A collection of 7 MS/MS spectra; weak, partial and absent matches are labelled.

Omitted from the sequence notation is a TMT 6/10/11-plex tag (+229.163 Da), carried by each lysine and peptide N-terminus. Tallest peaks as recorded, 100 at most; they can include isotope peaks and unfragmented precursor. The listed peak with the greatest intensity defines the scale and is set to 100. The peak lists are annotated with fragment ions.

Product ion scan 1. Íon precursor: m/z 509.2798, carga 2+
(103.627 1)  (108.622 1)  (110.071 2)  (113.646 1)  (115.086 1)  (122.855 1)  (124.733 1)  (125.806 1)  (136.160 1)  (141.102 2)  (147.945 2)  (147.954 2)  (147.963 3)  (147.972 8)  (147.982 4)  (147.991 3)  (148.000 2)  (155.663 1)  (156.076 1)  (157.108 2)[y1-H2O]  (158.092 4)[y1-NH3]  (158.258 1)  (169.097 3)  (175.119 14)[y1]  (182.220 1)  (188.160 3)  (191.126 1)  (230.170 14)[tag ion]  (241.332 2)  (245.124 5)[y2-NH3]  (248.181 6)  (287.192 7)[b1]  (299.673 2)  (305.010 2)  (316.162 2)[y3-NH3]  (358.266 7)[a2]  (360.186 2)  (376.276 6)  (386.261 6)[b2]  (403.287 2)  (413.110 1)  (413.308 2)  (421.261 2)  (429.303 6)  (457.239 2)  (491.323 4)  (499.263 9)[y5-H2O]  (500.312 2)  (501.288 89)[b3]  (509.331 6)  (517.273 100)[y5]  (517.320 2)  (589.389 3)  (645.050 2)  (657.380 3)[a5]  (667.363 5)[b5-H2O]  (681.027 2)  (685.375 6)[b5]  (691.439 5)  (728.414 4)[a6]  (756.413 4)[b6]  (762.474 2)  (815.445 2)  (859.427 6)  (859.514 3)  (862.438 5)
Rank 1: GVDPSASR, 80%

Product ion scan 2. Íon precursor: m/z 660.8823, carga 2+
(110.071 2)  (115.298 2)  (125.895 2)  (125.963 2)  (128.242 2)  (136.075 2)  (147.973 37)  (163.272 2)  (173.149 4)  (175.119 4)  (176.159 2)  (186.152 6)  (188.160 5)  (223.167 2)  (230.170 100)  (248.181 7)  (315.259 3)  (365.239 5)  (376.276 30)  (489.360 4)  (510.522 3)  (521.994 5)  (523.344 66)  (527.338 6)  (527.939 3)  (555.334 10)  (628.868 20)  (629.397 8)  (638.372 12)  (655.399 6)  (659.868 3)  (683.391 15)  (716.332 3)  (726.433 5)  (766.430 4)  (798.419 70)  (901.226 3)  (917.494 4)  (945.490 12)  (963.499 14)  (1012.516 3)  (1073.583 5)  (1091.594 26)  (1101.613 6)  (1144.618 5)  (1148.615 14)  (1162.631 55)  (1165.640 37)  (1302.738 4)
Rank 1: no peptide assigned

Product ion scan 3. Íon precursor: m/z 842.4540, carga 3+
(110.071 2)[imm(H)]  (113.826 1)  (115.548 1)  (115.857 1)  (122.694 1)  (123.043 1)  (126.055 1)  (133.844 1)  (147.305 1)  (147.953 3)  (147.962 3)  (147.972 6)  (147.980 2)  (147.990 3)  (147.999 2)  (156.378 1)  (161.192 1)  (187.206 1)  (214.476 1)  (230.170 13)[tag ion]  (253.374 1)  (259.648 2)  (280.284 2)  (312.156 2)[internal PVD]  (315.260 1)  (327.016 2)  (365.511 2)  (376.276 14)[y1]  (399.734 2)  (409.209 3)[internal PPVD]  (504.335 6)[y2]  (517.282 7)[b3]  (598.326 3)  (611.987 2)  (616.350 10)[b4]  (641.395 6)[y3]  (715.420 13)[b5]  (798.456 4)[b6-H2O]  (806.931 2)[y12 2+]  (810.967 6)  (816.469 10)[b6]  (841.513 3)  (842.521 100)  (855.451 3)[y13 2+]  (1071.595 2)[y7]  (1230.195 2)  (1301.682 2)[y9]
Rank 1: ASEVVTPPVDTETESLHQK, 99%
Elemental formula: C104[13C]8H183N25[15N]2O38

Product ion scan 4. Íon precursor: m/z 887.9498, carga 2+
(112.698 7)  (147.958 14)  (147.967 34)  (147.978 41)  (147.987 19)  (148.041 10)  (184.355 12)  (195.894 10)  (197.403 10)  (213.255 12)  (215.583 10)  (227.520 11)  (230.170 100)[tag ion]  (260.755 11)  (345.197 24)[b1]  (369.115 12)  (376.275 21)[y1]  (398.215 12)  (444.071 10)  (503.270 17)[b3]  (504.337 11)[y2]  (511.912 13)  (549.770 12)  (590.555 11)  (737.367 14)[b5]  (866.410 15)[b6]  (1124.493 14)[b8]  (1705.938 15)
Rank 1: DASFSEEEFQK, 95%
Elemental formula: C73[13C]8H121N15[15N]2O27
Protein: RILP-like protein 1 (RILPL1, A0A8P0T175)

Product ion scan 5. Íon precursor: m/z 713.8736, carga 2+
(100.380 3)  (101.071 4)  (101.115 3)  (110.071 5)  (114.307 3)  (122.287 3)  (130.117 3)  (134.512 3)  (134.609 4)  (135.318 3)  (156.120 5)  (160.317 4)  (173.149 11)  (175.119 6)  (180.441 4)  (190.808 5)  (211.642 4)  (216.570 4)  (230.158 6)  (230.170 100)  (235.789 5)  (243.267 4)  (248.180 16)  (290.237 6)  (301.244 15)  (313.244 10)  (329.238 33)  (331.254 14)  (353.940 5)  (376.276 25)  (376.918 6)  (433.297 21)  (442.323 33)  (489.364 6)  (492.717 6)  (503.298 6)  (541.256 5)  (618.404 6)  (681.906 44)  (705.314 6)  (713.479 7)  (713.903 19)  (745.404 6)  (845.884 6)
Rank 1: unknown

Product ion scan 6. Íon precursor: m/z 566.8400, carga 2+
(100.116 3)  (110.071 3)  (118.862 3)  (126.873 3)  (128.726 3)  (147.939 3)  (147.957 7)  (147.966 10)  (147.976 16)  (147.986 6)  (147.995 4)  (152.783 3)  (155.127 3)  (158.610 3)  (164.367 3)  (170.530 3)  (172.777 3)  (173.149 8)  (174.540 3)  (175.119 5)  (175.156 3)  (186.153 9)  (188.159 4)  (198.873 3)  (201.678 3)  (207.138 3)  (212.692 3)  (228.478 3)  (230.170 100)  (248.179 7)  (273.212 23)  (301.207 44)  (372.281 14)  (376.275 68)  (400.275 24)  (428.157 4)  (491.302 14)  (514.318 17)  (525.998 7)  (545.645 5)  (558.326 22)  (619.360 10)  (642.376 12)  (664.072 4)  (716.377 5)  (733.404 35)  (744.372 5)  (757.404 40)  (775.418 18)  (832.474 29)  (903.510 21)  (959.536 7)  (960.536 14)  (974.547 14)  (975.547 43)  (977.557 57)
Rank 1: not identified

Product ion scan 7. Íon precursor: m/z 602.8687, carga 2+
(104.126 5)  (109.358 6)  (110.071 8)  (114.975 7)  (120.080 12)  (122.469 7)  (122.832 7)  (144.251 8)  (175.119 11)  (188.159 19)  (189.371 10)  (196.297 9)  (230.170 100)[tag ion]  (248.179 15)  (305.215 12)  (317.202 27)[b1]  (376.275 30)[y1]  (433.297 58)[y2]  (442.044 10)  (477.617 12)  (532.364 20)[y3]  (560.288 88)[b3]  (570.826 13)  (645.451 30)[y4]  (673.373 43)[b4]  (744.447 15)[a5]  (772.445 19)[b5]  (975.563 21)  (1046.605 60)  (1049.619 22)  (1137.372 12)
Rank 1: SQDLVGK, 80%

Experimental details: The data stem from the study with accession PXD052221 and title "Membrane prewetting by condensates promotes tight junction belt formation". The sample was sourced from Canis lupus familiaris. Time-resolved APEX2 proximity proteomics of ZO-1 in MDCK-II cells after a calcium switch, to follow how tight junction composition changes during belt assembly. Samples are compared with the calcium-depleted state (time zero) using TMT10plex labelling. Enzyme: trypsin. The mass spectrometer used for acquisition was Orbitrap Fusion Lumos.